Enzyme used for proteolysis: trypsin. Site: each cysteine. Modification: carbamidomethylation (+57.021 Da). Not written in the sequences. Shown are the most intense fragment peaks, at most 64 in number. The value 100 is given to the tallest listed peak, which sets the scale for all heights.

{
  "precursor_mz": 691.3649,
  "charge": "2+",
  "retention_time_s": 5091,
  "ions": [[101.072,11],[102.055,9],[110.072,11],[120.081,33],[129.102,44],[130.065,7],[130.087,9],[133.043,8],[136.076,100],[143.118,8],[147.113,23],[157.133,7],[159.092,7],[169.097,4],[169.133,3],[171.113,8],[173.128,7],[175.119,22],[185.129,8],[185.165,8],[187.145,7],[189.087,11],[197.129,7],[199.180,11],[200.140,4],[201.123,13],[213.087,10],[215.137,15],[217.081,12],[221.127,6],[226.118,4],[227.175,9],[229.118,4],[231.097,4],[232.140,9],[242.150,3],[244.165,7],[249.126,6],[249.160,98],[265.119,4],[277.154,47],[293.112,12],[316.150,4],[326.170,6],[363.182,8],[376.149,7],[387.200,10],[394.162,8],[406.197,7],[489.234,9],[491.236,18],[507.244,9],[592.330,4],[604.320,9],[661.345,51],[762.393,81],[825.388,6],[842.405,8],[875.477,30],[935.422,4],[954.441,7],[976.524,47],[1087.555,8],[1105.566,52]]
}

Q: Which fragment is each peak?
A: y1 at 175.119, y2 at 232.140, y3 at 363.182, y4 at 491.236, y5 at 604.320, y6 at 661.345, y7 at 762.393, y8 at 875.477, y9 at 976.524, y10 at 1105.566, b2 at 277.154, b3 at 406.197, b4 at 507.244, y10-H2O at 1087.555, b4-H2O at 489.234, a2 at 249.160, int. GI-CO at 143.118, int. GI at 171.113, int. TL-CO at 187.145, int. TL-H2O at 197.129, int. ET-H2O at 213.087, int. TL at 215.137, int. ET at 231.097, int. IQ at 242.150, int. YE-CO at 265.119, int. YE at 293.112, int. YET-H2O at 376.149, int. YET at 394.162, immonium Q at 101.072, immonium E at 102.055, immonium Y at 136.076

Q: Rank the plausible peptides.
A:
- LYETLTGIQMGR | probable, 90%

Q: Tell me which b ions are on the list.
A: b2, b3 and b4.

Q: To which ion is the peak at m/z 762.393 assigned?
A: m/z 762.393 represents y7, namely the last 7 residues (TGIQMGR), charge 1+.

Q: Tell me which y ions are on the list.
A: y1, y2, y3, y4, y5, y6, y7, y8, y9 and y10.

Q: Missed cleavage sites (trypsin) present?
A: Zero.